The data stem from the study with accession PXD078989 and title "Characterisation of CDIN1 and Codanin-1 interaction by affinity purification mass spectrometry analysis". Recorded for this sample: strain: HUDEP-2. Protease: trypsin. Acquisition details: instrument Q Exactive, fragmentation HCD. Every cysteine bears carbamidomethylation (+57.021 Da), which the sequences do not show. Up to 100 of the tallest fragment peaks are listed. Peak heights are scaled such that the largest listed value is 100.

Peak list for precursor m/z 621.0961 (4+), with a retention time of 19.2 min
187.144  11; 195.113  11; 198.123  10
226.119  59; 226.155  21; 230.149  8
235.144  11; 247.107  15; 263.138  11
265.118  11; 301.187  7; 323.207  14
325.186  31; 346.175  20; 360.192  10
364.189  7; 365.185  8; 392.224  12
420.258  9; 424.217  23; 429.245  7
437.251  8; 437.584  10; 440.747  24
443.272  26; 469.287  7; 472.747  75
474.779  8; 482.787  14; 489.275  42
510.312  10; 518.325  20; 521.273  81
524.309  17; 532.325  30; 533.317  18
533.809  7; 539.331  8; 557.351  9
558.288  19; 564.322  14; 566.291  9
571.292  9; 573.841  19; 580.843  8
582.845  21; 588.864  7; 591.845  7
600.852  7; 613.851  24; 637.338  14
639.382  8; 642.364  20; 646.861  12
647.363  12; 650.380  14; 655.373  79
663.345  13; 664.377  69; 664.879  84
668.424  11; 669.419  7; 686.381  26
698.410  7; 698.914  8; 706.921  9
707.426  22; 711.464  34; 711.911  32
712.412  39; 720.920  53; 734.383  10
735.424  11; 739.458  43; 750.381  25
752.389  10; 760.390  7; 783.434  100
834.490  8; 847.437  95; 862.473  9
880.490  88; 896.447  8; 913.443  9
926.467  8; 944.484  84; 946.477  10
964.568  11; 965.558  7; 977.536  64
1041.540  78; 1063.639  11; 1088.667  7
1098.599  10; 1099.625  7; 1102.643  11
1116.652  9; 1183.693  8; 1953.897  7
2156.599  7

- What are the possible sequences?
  {"TKGRPKAPQVYTIPPPKEQM(+15.99)AK": "firm"}

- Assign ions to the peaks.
  * 195.113 = PP internal
* 198.123 = PQ-CO internal
* 226.119 = PQ internal
* 226.155 = PK internal
* 230.149 = b2
* 235.144 = VY-CO internal
* 247.107 = YT-H2O internal
* 263.138 = VY internal
* 265.118 = YT internal
* 301.187 = y3-CH4SO
* 323.207 = PPK internal
* 325.186 = PQV internal
* 346.175 = VYT-H2O internal
* 364.189 = VYT internal
* 365.185 = y3
* 392.224 = y7-CH4SO++
* 420.258 = PPPK internal
* 424.217 = y7++
* 429.245 = y4-CH4SO
* 440.747 = y8-CH4SO++
* 443.272 = b4
* 472.747 = y8++
* 482.787 = b9++
* 489.275 = y9-CH4SO++
* 521.273 = y9++
* 532.325 = b10++
* 558.288 = y5-CH4SO
* 613.851 = b11++
* 655.373 = b12-H2O++
* 664.377 = b12++
* 664.879 = b12++ isotope
* 668.424 = b6
* 686.381 = y6-CH4SO
* 711.464 = a7
* 711.911 = b13-H2O++
* 712.412 = b13-NH3++
* 720.920 = b13++
* 739.458 = b7
* 750.381 = y6
* 783.434 = y7-CH4SO
* 847.437 = y7
* 880.490 = y8-CH4SO
* 926.467 = y8-H2O
* 944.484 = y8
* 964.568 = b9
* 977.536 = y9-CH4SO
* 1041.540 = y9
* 1063.639 = b10

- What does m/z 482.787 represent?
  m/z 482.787 is b9++: the first 9 residues (TKGRPKAPQ), charge 2+.

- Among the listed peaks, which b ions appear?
  b2, b4, b6, b7, b9, b10, b11, b12 and b13.

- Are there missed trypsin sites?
  Yes, 3: after K2, K6 and K17.

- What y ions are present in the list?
  y3, y6, y7, y8 and y9.